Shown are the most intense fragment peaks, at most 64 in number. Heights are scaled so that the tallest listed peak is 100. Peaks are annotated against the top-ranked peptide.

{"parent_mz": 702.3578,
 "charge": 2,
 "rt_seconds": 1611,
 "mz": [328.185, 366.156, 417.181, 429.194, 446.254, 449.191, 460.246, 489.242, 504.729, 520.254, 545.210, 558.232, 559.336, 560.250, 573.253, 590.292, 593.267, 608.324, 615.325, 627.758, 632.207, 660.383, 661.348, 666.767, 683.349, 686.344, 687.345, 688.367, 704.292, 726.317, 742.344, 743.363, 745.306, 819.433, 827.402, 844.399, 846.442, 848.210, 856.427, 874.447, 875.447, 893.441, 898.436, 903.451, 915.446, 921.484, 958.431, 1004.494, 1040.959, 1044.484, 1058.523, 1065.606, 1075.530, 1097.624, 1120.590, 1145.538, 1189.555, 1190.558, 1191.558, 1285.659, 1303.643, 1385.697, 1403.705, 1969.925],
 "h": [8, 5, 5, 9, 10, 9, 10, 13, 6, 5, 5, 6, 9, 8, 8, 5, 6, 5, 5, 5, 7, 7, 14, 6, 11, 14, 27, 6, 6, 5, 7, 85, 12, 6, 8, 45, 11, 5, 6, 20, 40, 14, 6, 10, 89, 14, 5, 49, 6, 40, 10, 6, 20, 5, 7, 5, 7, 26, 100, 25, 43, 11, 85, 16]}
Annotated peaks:
y4	460.246
y6 +PE	686.344
y7 +G	743.363
y8 +T	844.399
y9 +A	915.446
y10 +E	1044.484
y11 +F	1191.558
b6	661.348
y9-17	898.436
precursor	1403.705
Ranking: {"VIFEATGPEDAVR": "99%"}
Mods: none | Elemental formula: C62H98N16O21 | Monoisotopic mass: 1402.7092 Da | Mass error: -5.8 ppm | Backbone bonds with an ion: 7 of 12 | Protein: K Homology domain-containing protein (PDIGIT_LOCUS5230, A0A9W4XKT4) | Position in protein: 210-222 | Protein's organism: Periconia digitata
Apparently also in the isolation window: VLDAEGEEIGELK [z=2] - b3 328.185, y4 446.254, y8 874.447, y11 1189.555

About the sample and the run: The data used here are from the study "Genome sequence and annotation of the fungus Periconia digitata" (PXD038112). The sample originates from Periconia digitata. Sample details: strain: Y3 (CNCM I-4278); material: mycelium. Proteins were proteolysed with trypsin. Tandem mass spectra were obtained on timsTOF Pro.